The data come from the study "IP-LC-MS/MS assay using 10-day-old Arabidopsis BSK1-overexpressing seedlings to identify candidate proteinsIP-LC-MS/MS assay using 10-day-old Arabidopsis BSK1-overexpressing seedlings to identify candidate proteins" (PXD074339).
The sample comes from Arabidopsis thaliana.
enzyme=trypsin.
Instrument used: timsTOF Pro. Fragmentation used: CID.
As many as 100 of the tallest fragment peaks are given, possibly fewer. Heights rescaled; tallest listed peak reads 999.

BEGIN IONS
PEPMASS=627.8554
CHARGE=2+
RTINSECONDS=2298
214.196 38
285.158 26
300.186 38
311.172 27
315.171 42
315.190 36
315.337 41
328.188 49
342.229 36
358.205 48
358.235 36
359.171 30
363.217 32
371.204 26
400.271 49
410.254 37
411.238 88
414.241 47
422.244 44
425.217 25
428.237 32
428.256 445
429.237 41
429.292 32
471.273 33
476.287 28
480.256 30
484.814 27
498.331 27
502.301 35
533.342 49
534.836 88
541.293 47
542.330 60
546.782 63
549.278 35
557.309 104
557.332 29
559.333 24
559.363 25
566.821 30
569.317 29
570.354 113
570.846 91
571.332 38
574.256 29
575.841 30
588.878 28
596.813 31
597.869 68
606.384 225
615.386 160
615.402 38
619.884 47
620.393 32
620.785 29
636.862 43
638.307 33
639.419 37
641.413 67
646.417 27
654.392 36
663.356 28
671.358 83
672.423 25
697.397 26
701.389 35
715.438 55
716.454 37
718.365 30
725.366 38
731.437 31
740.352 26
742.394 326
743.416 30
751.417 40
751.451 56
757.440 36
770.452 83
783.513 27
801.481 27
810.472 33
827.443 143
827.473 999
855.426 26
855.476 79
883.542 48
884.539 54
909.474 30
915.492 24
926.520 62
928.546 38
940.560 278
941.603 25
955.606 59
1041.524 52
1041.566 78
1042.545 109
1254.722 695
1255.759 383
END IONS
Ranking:
1. DAKLPDIEVVR 98%
Modifications: none | Formula: C55H95N15O18 | Theoretical neutral mass: 1253.6980 Da | Precursor mass error: -1.4 ppm | Bond coverage: 6 of 10 | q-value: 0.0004 | Observed mass: 1253.696 Da | Residues the ladder does not order: P5-D6, E8-R11
Fragment assignments: 502.301 = y4, 615.386 = y5, 827.473 = y7, 414.241 = y7++, 940.560 = y8, 534.836 = y9++, 570.354 = y10++, 315.171 = b3, 428.256 = b4, 1254.722 = prec